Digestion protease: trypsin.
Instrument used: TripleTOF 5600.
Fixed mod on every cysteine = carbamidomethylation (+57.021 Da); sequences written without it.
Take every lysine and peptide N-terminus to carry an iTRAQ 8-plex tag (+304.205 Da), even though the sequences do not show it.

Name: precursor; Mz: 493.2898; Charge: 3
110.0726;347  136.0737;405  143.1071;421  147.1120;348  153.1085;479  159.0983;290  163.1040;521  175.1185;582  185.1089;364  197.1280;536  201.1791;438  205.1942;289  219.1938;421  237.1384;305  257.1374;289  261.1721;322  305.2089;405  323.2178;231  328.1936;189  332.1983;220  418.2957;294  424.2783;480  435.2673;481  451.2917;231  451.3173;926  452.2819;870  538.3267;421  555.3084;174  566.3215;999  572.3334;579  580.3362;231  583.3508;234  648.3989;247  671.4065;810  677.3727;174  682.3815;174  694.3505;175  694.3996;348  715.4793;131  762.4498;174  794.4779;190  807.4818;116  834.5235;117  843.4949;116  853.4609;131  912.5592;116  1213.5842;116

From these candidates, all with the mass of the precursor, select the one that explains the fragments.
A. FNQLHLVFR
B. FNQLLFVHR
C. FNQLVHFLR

C

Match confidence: very strong
Peaks accounted for:
175.1185,y1
435.2673,y3
572.3334,y4
671.4065,y5
912.5592,y7
452.2819,b1
566.3215,b2
807.4818,b4
555.3084,y4-NH3
424.2783,a1
538.3267,a2
110.0726,Imm-H